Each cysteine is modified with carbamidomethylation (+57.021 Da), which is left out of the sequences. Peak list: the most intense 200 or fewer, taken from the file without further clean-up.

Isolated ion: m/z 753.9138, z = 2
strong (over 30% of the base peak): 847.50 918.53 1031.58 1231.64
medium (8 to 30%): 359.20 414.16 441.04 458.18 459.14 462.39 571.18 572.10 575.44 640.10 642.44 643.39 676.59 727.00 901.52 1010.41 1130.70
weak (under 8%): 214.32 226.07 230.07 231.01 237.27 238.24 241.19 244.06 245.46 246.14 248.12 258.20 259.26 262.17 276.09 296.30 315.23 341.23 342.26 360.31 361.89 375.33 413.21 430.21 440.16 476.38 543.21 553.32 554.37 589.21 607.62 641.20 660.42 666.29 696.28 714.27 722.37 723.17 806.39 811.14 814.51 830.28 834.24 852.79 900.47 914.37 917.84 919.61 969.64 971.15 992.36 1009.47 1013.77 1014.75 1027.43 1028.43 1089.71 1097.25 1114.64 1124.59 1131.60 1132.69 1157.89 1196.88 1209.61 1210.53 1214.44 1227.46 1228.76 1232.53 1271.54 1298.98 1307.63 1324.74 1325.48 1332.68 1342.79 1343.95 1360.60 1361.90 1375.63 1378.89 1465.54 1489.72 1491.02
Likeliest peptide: QFTVLANGTLSLDK (confident)
Modified residues: none
Precursor mass error: +2.7 ppm
Intensity explained: 61%
Bond coverage: 11 of 13
Measured neutral mass: 1505.813 Da
Peak identities: 258.20 b2-H2O, 262.17 y2, 276.09 b2, 359.20 b3-H2O, 375.33 y3, 458.18 b4-H2O, 459.14 b4-NH3, 462.39 y4, 476.38 b4, 575.44 y5, 642.44 b6-H2O, 660.42 b6, 676.59 y6, 814.51 b8-NH3, 847.50 y8, 900.47 y9-H2O, 901.52 y9-NH3, 918.53 y9, 919.61 y9+i, 1031.58 y10, 1114.64 b11-H2O, 1130.70 y11, 1131.60 y11+i, 1132.69 b11, 1228.76 b12-NH3, 1231.64 y12, 1232.53 y12+i, 1342.79 b13-H2O, 1343.95 b13-H2O+i, 1378.89 y13

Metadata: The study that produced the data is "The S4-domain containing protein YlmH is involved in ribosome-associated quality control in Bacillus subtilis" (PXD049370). This one is from Bacillus subtilis subsp. subtilis str. 168. Recorded for this sample: strain: 168; material: cells; medium: LB; extract: anti-FLAG affinity pull-down, in-gel tryptic digest. Protease: trypsin. Acquired on Q Exactive Plus. Low-resolution MS/MS; allow 0.5 m/z on fragment masses.